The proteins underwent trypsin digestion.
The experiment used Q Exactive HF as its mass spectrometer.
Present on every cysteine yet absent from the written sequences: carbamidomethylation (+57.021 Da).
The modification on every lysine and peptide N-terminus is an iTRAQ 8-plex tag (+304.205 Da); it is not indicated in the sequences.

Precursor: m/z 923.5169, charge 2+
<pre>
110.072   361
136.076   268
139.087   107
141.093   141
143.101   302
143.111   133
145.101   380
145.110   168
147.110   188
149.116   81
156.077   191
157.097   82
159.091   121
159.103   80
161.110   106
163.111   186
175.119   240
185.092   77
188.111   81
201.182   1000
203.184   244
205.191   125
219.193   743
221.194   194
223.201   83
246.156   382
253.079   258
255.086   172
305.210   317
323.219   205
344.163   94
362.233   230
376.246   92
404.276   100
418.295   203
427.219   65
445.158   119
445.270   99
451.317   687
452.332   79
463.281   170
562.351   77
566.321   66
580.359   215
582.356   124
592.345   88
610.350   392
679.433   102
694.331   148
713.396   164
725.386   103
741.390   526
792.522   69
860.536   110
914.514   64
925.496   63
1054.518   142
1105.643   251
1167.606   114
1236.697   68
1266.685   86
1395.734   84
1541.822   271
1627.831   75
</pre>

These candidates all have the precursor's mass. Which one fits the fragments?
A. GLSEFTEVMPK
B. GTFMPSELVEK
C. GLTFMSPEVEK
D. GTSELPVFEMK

Which one? B, GTFMPSELVEK. Matched b and y ions stand at 5 for A, 14 for B, 7 for C and 5 for D.

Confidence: high
Fragment annotation: 362.233 is b1; 427.219 is int. PSEL; 445.270 is b2-H2O; 451.317 is y1; 463.281 is b2; 562.351 is y2-H2O; 580.359 is y2; 582.356 is a3; 592.345 is b3-H2O; 610.350 is b3; 679.433 is y3; 713.396 is a4; 741.390 is b4; 792.522 is y4; 914.514 is precursor-H2O 2+; 1054.518 is b7; 1105.643 is y7; 1167.606 is b8; 1236.697 is y8; 1266.685 is b9; 1395.734 is b10